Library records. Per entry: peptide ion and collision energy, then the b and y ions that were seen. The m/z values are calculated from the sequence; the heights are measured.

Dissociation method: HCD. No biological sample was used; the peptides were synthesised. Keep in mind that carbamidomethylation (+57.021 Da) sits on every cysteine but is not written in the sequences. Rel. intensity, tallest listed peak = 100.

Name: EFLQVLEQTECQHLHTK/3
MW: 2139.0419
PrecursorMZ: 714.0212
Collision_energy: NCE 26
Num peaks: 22
147.1128 4 y1
248.1605 5 y2
277.1183 27 b2
385.2194 10 y3
390.2024 4 b3
518.2609 6 b4
526.7507 5 y8++
577.2746 6 y9++
617.3293 5 b5
635.3624 4 y5
641.3038 7 y10++
705.8251 41 y11++
762.3672 100 y12++
811.9014 77 y13++
875.9307 44 y14++
923.4516 5 y7
932.4727 39 y15++
1006.0069 3 y16++
1052.4941 12 y8
1153.5419 5 y9
1281.6005 3 y10
1410.6431 3 y11

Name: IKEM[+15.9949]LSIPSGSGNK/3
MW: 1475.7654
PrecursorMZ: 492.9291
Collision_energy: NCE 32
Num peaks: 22
131.0815 1 y2++
147.1128 9 y1
242.1863 2 b2
259.6358 1 b4++
261.1557 2 y2
316.1778 2 b5++
318.1772 3 y3
323.6614 100 y7++
359.6938 9 b6++
371.2289 1 b3
380.2034 2 y8++
405.2092 4 y4
462.2307 17 y5
508.2783 1 b9++
518.2643 3 b4
549.2627 36 y6
618.3005 1 y12++
631.3484 6 b5
646.3155 74 y7
718.3804 20 b6
759.3995 2 y8
831.4645 10 b7

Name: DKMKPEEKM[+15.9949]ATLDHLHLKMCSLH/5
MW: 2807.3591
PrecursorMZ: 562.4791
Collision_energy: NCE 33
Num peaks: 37
156.0768 100 y1
244.1292 7 b2
269.1608 4 y2
324.1356 1 y5++
342.5055 1 y8+++
356.1928 2 y3
365.1836 1 b6++
375.1697 4 b3
380.2002 1 y9+++
388.1831 2 y6++
425.8865 5 y10+++
429.7049 1 b7++
444.7251 2 y7++
464.2288 2 y11+++
493.7524 2 b8++
501.9235 1 y12+++
503.2646 3 b4
511.9144 1 b13+++
513.2546 8 y8++
516.2235 5 y4
535.6060 2 y13+++
559.2851 9 y14+++
567.2701 2 b9++
569.7966 5 y9++
595.2954 1 b15+++
638.3261 6 y10++
647.2640 4 y5
695.8395 3 y11++
729.3600 3 b6
752.3816 3 y12++
767.3680 2 b13++
769.3745 3 y19+++
775.3589 2 y6
802.9055 2 y13++
838.4240 2 y14++
888.4430 1 y7
1025.5020 1 y8

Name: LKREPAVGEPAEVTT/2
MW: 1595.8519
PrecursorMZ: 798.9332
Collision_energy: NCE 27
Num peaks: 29
120.0655 2 y1
221.1132 18 y2
242.1863 2 b2
320.1816 2 y3
398.2874 3 b3
449.2242 1 y4
490.7798 10 b9++
527.3300 7 b4
539.3062 8 b10++
574.8248 22 b11++
617.3141 27 y6
639.3461 100 b12++
688.8802 92 b13++
695.4199 7 b6
739.4041 48 b14++
742.3912 1 y14++
746.3567 1 y7
794.4883 23 b7
803.3781 2 y8
851.5098 6 b8
902.4465 1 y9
980.5524 62 b9
1070.5364 2 y11
1077.6051 1 b10
1148.6422 7 b11
1199.5790 1 y12
1277.6848 18 b12
1355.6802 3 y13
1376.7533 12 b13

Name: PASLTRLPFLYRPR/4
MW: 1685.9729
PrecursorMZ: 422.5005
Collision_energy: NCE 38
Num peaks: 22
169.0972 10 b2
175.1190 21 y1
256.1292 3 b3
272.1717 14 y2
296.1717 4 y4++
313.6847 4 b6++
370.2267 6 b7++
426.2480 4 y6++
440.2629 3 y10+++
474.7743 33 y7++
477.9576 9 y11+++
506.9683 45 y12+++
530.6473 100 y13+++
531.3163 73 y8++
591.3362 8 y4
630.3610 5 b11++
659.8907 6 y10++
704.4202 6 y5
708.4115 18 b12++
759.9488 4 y12++
851.4886 4 y6
948.5414 11 y7

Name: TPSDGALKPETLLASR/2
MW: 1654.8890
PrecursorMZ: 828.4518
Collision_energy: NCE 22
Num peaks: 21
175.1190 6 y1
199.1077 4 b2
262.1510 4 y2
333.1881 2 y3
401.1667 16 b4
458.1881 3 b5
529.2253 15 b6
628.3721 90 y12++
642.3093 35 b7
660.4039 7 y6
685.8856 8 y13++
729.4016 49 y14++
770.4043 58 b8
777.9279 17 y15++
867.4570 3 b9
886.4993 100 y8
996.4996 5 b10
1014.5942 28 y9
1127.6783 14 y10
1198.7155 5 y11
1255.7368 8 y12

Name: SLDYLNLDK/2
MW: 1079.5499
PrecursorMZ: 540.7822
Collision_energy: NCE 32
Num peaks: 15
147.1128 6 y1
201.1234 50 b2
262.1397 15 y2
316.1503 25 b3
375.2238 15 y3
383.2107 1 y6++
479.2137 2 b4
489.2667 27 y4
497.2662 1 y8++
592.2977 1 b5
602.3508 26 y5
706.3406 1 b6
765.4141 31 y6
880.4411 100 y7
993.5251 2 y8

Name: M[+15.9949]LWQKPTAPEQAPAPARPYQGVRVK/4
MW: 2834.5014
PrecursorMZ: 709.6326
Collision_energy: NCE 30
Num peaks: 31
147.1128 1 y1
261.1267 5 b2
424.2508 3 y11+++
447.2061 8 b3
480.2808 9 y13+++
486.7522 1 b8++
535.2786 1 b9++
575.2646 4 b4
599.7999 2 b10++
622.0111 11 y17+++
635.8726 17 y11++
645.6901 1 y18+++
663.8292 4 b11++
671.3911 6 y12++
699.3477 4 b12++
703.3596 2 b5
711.7236 1 y20+++
719.9175 100 y13++
754.4219 3 y21+++
755.4361 22 y14++
819.4653 12 y15++
859.1346 4 y23+++
883.9866 4 y16++
901.4600 2 b7
932.5131 8 y17++
946.5469 1 y8
972.4971 10 b8
1067.0818 5 y20++
1131.1293 1 y21++
1198.5925 2 b10
1397.6882 1 b12

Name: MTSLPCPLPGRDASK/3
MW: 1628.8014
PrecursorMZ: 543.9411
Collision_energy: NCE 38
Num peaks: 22
147.1128 9 y1
233.0954 15 b2
234.1448 3 y2
305.1819 4 y3
320.1275 4 b3
365.6957 10 y7++
420.2089 1 y4
422.2378 2 y8++
433.2115 2 b4
470.7642 8 y9++
550.7795 15 y10++
576.3100 1 y5
599.3058 19 y11++
633.3315 3 y6
655.8479 2 y12++
690.2949 1 b6
699.3639 1 y13++
730.3842 77 y7
843.4683 6 y8
940.5211 100 y9
1100.5518 9 y10
1197.6045 16 y11